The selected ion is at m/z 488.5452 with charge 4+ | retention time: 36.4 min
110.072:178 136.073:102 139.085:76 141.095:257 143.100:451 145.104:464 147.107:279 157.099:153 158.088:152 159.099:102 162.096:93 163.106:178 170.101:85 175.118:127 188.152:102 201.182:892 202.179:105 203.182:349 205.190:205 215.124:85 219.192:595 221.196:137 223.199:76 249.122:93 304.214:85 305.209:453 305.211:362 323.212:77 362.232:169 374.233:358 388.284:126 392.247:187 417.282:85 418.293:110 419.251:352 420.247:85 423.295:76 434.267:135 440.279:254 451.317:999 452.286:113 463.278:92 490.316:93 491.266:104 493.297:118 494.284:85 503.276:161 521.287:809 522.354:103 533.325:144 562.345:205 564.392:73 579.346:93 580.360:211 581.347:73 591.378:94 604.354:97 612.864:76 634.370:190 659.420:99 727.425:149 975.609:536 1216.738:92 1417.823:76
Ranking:
  [+304.2054]-SELTGK[+304.2054]FEK[+304.2054] | 0.99
Modifications: an iTRAQ 8-plex tag on the N-terminus, an iTRAQ 8-plex tag on K6 and an iTRAQ 8-plex tag on K9; Chemical formula: C67[13C]21H147N20[15N]3O25; Calculated mass: 1950.1554 Da; Error: -1.9 ppm; Share of listed intensity explained: 29%; Protein's organism: Homo sapiens
Annotated peaks:
  305.211 intact tag
  392.247 b1
  451.317 y1
  493.297 a2
  503.276 b2-H2O
  521.287 b2
  562.345 y2-H2O
  580.360 y2
  591.378 int(TGK[+304.2054])
  604.354 b6-NH3++
  612.864 b6++
  634.370 b3
  727.425 y3
  1216.738 y5

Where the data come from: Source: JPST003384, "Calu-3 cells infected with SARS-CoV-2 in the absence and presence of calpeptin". In terms of species, the sample is from Homo sapiens. The sample: strain: Calu-3; material: cells. Digestion was done with trypsin. Source instrument: TripleTOF 5600.